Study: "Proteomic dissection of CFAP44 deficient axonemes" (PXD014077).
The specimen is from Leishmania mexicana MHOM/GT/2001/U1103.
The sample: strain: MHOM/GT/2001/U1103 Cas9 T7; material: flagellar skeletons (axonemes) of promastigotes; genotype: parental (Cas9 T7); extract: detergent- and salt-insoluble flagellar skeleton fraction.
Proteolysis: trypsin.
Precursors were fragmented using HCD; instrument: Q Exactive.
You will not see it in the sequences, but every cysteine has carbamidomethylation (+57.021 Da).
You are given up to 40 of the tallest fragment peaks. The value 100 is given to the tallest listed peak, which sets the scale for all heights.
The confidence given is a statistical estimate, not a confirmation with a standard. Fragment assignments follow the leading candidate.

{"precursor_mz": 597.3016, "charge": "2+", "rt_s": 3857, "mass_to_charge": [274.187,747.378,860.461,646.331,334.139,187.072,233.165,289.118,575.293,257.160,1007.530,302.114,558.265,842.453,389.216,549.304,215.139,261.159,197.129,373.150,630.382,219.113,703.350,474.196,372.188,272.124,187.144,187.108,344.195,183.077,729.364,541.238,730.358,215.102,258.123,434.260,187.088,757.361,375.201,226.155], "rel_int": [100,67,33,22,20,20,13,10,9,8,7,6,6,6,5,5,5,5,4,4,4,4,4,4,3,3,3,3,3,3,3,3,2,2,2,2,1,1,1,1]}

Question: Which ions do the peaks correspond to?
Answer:
274.187 → y2
389.216 → y3
575.293 → y4
646.331 → y5
747.378 → y6
860.461 → y7
1007.530 → y8
187.072 → b2
334.139 → b3
257.160 → y2-NH3
372.188 → y3-NH3
558.265 → y4-NH3
729.364 → y6-H2O
730.358 → y6-NH3
842.453 → y7-H2O
187.108 → internal-DV-CO
187.144 → internal-LT-CO
197.129 → internal-LT-H2O
215.102 → internal-DV
215.139 → internal-LT
219.113 → internal-AF
233.165 → internal-FL-CO
258.123 → internal-AW
261.159 → internal-FL
302.114 → internal-WD
373.150 → internal-AWD
474.196 → internal-TAWD

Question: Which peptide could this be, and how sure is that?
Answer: DAFLTAWDVR (very strong, 99%)

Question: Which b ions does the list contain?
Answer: b2 and b3.

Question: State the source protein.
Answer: EF-hand domain-containing protein (LMXM_33_2950, E9B584), residues 371 to 380.

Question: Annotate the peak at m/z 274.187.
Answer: The ion at m/z 274.187 is y2, corresponding to the last 2 residues (VR), charge 1+.

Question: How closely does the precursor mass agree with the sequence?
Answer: The error is +0.8 ppm relative to the theoretical m/z of 597.3011.